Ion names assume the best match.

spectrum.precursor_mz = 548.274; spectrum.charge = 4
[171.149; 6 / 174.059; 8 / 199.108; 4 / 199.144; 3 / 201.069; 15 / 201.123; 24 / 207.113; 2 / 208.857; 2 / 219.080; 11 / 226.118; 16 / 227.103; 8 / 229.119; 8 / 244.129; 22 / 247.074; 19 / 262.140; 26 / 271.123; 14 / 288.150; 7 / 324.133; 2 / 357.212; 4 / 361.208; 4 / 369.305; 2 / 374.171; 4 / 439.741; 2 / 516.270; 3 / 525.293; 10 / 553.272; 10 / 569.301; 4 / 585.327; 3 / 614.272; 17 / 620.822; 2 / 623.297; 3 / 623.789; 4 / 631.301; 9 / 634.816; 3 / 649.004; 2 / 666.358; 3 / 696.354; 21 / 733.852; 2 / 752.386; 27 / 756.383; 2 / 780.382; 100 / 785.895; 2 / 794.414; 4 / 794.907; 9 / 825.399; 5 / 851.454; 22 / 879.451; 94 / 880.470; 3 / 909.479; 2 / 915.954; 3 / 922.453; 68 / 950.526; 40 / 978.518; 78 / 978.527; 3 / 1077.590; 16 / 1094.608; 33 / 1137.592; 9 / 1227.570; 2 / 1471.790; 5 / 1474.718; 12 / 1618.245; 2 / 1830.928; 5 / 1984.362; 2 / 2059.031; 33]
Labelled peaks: a(2) (219.080), y(2)-H2O (244.129), b(2) (247.074), y(2) (262.140), int(GEH) (324.133), int(IDK) (357.212), y(3) (361.208), int(PEF) (374.171), y(11)^2 (623.297), b(11)^2 (634.816), y(6) (696.354), y(14)-NH3^2 (785.895), y(14)^2 (794.414), y(7) (825.399), y(16)^2 (915.954), y(8) (922.453), y(11)-H2O (1227.570), y(13) (1474.718), y(16) (1830.928), y(18) (2059.031)
Best candidate: MDIDKITKGEHPEFSTVDK
ID confidence: almost certain
Alternative assignments: none
Modified residues: none; Explained intensity: 28%; Source protein: Putative digeranylgeranylglycerophospholipid reductase (NVIE_012510, A0A060HFV5); Measured neutral mass: 2189.067 Da; Order taken from the database: D4-K5, T7-K8, G9-H11, F14-T16, D18-K19

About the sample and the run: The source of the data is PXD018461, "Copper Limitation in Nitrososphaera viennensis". Sample: Nitrososphaera viennensis EN76. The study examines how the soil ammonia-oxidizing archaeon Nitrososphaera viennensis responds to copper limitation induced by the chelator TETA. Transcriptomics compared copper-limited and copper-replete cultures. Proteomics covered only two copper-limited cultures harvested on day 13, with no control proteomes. The sample: strain: EN76; material: cells; treatment: copper limitation (TETA chelator); time: 13 days; extract: TRIzol protein extract. Digestion of the proteins employed trypsin. Instrument: Q Exactive Plus. Multiply charged fragments may be listed at their singly charged m/z, since the data were charge-deconvoluted.